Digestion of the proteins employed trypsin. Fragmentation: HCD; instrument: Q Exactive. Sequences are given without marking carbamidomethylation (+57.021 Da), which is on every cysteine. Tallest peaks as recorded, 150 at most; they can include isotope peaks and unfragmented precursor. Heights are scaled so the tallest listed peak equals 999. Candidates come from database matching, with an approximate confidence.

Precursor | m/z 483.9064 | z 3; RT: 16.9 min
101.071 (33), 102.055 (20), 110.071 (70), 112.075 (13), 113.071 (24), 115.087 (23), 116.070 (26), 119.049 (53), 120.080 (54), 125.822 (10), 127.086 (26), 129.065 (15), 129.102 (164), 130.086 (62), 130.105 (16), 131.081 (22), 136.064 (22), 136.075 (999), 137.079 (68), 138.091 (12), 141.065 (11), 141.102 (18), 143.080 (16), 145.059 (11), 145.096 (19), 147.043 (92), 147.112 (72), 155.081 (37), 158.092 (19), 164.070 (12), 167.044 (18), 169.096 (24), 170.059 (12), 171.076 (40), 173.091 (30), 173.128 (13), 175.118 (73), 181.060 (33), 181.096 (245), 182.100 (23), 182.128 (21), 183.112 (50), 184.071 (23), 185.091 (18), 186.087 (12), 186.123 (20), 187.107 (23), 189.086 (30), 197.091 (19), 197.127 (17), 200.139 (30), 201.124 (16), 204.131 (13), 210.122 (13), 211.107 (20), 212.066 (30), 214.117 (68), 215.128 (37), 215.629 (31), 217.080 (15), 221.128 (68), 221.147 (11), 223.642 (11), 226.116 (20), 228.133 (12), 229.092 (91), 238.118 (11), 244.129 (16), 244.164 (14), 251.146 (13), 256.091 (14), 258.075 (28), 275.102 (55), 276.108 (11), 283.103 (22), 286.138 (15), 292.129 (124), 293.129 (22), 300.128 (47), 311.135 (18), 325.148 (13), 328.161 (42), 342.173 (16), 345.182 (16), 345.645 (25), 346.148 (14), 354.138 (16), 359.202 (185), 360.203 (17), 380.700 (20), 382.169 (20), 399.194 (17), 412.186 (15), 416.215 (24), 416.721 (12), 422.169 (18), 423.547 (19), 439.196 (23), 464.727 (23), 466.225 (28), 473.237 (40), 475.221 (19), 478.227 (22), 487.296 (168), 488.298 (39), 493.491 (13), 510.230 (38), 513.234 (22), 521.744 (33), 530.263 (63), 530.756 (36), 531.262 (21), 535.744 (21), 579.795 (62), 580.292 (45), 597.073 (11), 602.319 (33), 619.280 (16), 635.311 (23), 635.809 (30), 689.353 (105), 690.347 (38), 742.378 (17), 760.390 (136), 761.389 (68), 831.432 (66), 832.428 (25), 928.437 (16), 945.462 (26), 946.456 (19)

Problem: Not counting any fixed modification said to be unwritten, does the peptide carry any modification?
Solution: No, there is none to report.

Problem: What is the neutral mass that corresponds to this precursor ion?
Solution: Evaluating 3 × (m/z − 1.00728) gives 1448.697 Da.

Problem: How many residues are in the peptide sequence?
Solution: 13 amino acid residues.

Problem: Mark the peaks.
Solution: y1 +R = 175.12; y3 +PS = 359.20; y4 +K = 487.30; y5 +D = 602.32; y6 +S = 689.35; y6^2+ = 345.18; y7 +A = 760.39; y7^2+ = 380.70; y8 +A = 831.43; y8^2+ = 416.22; y9 +N = 945.46; y9^2+ = 473.24; y10^2+ +N = 530.26; y11^2+ +V = 579.80; b2 +YQ = 292.13; b5 +VNN = 619.28; y1-17 = 158.09; y3-17 = 342.17; y7-18 = 742.38; y9-17 = 928.44; y9-17^2+ = 464.73; y10-17^2+ = 521.74; y12-17^2+ = 635.31; b2-17 = 275.10; precursor-17^3+ = 478.23; AA-28 internal = 115.09; AA internal = 143.08; PS internal = 185.09; NA internal = 186.09; VN-28 internal = 186.12; QV-28 internal = 200.14; VN internal = 214.12; QV internal = 228.13; NN internal = 229.09; DK internal = 244.13; NNA internal = 300.13; VNN internal = 328.16; VNNA internal = 399.19; imm(Q) = 101.07; imm(Y) = 136.08; imm(Y) M+1 = 137.08; b2-17 M+1 = 276.11; b2 M+1 = 293.13; y3 M+1 = 360.20; y4 M+1 = 488.30; y11^2+ M+1 = 580.29; y12-17^2+ M+1 = 635.81; y7 M+1 = 761.39

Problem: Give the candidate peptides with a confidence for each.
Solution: YQVNNAASDKPSR (prob. 0.99)

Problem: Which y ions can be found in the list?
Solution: y1, y3, y4, y5, y6, y7, y8, y9, y10 and y11.

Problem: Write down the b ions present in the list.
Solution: b2 and b5.

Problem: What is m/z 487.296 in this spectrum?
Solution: That peak, m/z 487.296, is y4: the last 4 residues (KPSR), charge 1+.